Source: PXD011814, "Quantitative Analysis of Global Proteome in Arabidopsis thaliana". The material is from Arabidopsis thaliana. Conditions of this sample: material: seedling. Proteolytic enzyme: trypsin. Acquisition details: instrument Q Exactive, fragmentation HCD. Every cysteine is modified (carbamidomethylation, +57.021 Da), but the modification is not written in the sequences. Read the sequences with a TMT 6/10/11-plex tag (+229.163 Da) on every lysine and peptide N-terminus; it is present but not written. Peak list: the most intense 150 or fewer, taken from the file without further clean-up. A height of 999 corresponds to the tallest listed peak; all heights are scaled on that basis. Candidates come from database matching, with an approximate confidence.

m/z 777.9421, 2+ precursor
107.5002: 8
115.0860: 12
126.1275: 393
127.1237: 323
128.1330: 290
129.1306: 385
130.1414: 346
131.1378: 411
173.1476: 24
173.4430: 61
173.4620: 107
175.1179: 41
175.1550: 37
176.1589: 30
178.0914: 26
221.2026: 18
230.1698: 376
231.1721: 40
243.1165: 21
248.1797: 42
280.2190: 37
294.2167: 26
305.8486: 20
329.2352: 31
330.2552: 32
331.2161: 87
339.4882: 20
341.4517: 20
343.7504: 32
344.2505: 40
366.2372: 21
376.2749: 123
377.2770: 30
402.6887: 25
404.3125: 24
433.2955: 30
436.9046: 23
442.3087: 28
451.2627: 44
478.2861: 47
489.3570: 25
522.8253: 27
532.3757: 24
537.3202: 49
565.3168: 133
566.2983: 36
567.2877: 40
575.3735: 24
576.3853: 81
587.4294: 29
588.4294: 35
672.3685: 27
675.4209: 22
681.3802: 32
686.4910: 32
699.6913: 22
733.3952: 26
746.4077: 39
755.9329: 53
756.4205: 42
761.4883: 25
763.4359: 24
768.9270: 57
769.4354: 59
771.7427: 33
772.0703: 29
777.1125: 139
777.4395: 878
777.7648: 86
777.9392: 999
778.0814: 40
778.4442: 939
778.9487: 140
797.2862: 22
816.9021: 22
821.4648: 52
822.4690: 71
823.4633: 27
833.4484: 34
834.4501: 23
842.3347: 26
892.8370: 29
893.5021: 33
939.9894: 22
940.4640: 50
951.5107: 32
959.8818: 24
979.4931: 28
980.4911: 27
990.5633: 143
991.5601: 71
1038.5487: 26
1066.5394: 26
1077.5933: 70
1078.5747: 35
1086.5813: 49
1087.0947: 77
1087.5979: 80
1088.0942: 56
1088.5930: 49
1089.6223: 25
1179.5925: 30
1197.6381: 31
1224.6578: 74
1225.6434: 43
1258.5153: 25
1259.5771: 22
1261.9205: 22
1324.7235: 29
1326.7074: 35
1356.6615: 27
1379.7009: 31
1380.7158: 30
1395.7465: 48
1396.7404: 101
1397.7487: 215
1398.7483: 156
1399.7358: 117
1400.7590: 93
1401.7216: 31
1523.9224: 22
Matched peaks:
126.1275	tag reporter
127.1237	tag reporter
128.1330	tag reporter
129.1306	tag reporter
130.1414	tag reporter
131.1378	tag reporter
230.1698	whole tag
231.1721	whole tag isotope
331.2161	b1
376.2749	y1
377.2770	y1 isotope
478.2861	b2
489.3570	y2
537.3202	a3
565.3168	b3
576.3853	y3
768.9270	parent-H2O++
769.4354	parent-NH3++
777.9392	parent++
778.4442	parent++ isotope
778.9487	parent++ 2nd isotope
893.5021	y6
979.4931	b7
980.4911	b7 isotope
990.5633	y7
991.5601	y7 isotope
1066.5394	b8
1077.5933	y8
1179.5925	b9
1224.6578	y9
First choice: TFSPSTESLK
How sure: firm, 99%
PTMs: only the fixed ones
Calculated monoisotopic mass: 1553.8707 Da
Precursor error: -0.7 ppm
Bond coverage: 7 of 9
Neutral mass: 1553.870 Da
Order taken from the database: S5-E7